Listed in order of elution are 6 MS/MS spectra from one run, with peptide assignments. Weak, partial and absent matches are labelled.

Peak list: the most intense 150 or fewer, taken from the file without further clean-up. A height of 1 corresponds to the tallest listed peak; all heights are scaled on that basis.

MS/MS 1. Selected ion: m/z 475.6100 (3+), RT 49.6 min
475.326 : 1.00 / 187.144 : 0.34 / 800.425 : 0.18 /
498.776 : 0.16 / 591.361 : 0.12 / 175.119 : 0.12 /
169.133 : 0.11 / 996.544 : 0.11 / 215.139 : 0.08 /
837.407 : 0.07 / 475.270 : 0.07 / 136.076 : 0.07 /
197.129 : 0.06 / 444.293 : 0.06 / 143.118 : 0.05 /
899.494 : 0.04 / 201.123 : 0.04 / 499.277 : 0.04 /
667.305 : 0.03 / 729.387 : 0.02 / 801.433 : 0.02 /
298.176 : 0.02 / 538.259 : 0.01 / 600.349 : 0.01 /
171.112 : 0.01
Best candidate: TLTIPVAEEAKPR (prob. 0.99)
Calculated monoisotopic mass: 1423.8035 Da
Error: +3.3 ppm
Measured neutral mass: 1423.808 Da
Peak annotations:
| m/z | ion |
|---|---|
| 143.12 | VA-CO internal |
| 171.11 | VA internal |
| 175.12 | y1 |
| 187.14 | a2 |
| 197.13 | b2-H2O |
| 215.14 | b2 |
| 298.18 | b3-H2O |
| 498.78 | y9^2 |
| 499.28 | y9^2+i |
| 600.35 | y5 |
| 729.39 | y6 |
| 800.43 | y7 |
| 801.43 | y7+i |
| 899.49 | y8 |
| 996.54 | y9 |

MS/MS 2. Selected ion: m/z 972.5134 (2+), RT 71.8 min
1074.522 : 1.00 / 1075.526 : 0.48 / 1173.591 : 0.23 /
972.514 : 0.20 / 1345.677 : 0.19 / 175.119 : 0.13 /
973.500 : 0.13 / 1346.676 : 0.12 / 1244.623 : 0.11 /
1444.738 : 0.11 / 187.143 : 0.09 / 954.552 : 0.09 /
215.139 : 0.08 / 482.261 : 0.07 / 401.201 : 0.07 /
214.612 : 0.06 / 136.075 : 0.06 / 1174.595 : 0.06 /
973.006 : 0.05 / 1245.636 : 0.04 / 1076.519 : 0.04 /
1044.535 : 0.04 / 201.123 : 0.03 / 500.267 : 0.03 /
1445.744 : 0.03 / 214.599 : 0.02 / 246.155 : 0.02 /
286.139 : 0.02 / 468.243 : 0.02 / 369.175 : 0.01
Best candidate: TIADVVTAIPMTRAQ[Deamidated]EAR (prob. 0.60) or TIADVVTAIPMTR[Deamidated]AQEAR (prob. 0.20)
The fragments leave the site open.
Measured neutral mass: 1943.012 Da
Peak annotations (first sequence):
| m/z | ion |
|---|---|
| 175.12 | y1 |
| 187.14 | a2 |
| 201.12 | VT internal |
| 215.14 | b2 |
| 246.16 | y2 |
| 286.14 | ADV internal |
| 401.20 | b4 |
| 482.26 | b5-H2O |
| 500.27 | b5 |
| 1173.59 | y10 |
| 1174.60 | y10+i |
| 1244.62 | y11 |
| 1245.64 | y11+i |
| 1345.68 | y12 |
| 1346.68 | y12+i |
| 1444.74 | y13 |
| 1445.74 | y13+i |

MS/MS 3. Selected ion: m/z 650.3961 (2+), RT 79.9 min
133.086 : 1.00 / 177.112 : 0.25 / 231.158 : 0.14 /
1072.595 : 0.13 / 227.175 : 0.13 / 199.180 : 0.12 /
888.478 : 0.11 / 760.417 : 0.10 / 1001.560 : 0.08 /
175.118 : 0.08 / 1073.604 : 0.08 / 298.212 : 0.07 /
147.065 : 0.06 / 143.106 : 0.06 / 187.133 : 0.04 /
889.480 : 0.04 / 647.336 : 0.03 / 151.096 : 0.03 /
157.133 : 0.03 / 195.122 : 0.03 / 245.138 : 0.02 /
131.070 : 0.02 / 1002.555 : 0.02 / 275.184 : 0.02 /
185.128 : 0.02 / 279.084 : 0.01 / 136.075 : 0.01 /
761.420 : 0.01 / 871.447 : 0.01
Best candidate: LLALQLEELTR via the M+1 peak (prob. 0.90)
Calculated monoisotopic mass: 1297.7606 Da
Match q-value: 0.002
Measured neutral mass: 1298.778 Da (M+1 peak)
Peak annotations:
| m/z | ion |
|---|---|
| 175.12 | y1 |
| 199.18 | a2 |
| 227.18 | b2 |
| 298.21 | b3 |
| 647.34 | y5 |
| 760.42 | y6 |
| 761.42 | y6+i |
| 871.45 | y7-NH3 |
| 888.48 | y7 |
| 889.48 | y7+i |
| 1001.56 | y8 |
| 1002.56 | y8+i |
| 1072.60 | y9 |
| 1073.60 | y9+i |

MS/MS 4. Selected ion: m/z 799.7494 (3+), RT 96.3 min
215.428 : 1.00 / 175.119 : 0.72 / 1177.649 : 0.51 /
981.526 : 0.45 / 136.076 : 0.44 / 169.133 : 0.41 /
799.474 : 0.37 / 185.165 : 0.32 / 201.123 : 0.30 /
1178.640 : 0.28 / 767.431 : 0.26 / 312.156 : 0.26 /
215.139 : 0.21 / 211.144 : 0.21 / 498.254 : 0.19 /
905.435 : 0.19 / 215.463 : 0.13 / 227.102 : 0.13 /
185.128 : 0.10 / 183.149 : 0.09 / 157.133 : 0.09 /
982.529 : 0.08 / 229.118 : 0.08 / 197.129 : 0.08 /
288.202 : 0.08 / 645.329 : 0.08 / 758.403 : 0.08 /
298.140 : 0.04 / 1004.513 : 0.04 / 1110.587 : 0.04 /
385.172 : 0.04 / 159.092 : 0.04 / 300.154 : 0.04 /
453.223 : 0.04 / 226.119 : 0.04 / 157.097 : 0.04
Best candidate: SPEAIFLM[Oxidation]VTN[Deamidated]PVDVTTYAALK (prob. 0.65) or SPEAIFLM[Oxidation]VTNPVDVTTYAALK via the M+1 peak (prob. 0.20)
The 1 Da shift has two readings: isotope or deamidation.
Measured neutral mass: 2396.226 Da
Peak annotations (first sequence):
| m/z | ion |
|---|---|
| 136.08 | Imm-Y |
| 157.10 | a2 |
| 298.14 | PEA internal |
| 312.16 | N[Deamidated]PV internal |
| 385.17 | b4 |
| 498.25 | b5 |
| 645.33 | b6 |
| 758.40 | b7 |
| 767.43 | y7 |
| 981.53 | y9 |
| 982.53 | y9+i |
| 1004.51 | b9 |
| 1177.65 | y11 |

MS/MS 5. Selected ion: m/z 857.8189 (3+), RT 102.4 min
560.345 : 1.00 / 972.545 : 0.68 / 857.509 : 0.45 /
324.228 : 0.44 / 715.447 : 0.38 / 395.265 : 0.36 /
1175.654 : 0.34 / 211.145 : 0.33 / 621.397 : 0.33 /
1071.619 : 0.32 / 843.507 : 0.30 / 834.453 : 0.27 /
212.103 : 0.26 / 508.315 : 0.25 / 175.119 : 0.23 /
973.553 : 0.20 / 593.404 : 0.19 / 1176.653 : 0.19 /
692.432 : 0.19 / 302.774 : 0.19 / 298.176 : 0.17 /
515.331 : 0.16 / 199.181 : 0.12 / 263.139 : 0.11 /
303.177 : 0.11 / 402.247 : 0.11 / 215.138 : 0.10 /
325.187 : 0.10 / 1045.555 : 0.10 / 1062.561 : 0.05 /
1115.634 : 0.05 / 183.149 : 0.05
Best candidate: LLDPPLHEFLPNLVEQSLLVQR via the M+1 peak (prob. 0.85)
Calculated monoisotopic mass: 2569.4268 Da
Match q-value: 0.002
Measured neutral mass: 2570.435 Da (M+1 peak)
Peak annotations:
| m/z | ion |
|---|---|
| 175.12 | y1 |
| 199.18 | a2 |
| 303.18 | y2 |
| 325.19 | LPN internal |
| 402.25 | y3 |
| 515.33 | y4 |
| 715.45 | y6 |
| 843.51 | y7 |
| 972.55 | y8 |
| 973.55 | y8+i |
| 1062.56 | b9 |
| 1071.62 | y9 |
| 1175.65 | b10 |
| 1176.65 | b10+i |

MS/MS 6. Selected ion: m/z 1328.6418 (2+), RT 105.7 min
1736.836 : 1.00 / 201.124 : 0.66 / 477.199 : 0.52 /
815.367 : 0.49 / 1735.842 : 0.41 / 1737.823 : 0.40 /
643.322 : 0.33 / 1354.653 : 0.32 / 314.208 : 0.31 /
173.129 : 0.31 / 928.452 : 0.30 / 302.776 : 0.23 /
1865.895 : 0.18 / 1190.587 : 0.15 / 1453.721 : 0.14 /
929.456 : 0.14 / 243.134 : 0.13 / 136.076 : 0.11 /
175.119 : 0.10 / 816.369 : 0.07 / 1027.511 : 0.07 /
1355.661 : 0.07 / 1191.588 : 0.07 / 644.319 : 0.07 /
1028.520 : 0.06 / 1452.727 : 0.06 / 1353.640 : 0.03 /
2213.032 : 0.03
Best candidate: SLLEPSYEPADVYYVLGDFASYR via the M+2 peak (prob. 0.99)
Calculated monoisotopic mass: 2653.2588 Da
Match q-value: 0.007
Measured neutral mass: 2655.269 Da (M+2 peak)
Peak annotations:
| m/z | ion |
|---|---|
| 136.08 | Imm-Y |
| 173.13 | a2 |
| 175.12 | y1 |
| 201.12 | b2 |
| 243.13 | LE internal |
| 314.21 | b3 |
| 477.20 | EPSY internal |
| 643.32 | y5 |
| 644.32 | y5+i |
| 815.37 | y7 |
| 816.37 | y7+i |
| 928.45 | y8 |
| 929.46 | y8+i |
| 1027.51 | y9 |
| 1028.52 | y9+i |
| 1190.59 | y10 |
| 1191.59 | y10+i |
| 1353.64 | y11 |
| 1354.65 | y11+i |
| 1355.66 | y11+2i |
| 1452.73 | y12 |
| 1453.72 | y12+i |
| 1735.84 | y15 |
| 1736.84 | y15+i |

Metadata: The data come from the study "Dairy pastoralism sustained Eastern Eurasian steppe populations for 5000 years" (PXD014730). Sample details: organism: Homo sapiens (ancient); material: dental calculus; extract: demineralized, SP3 protein extraction. Cleaved with trypsin. Acquisition was done on Q Exactive.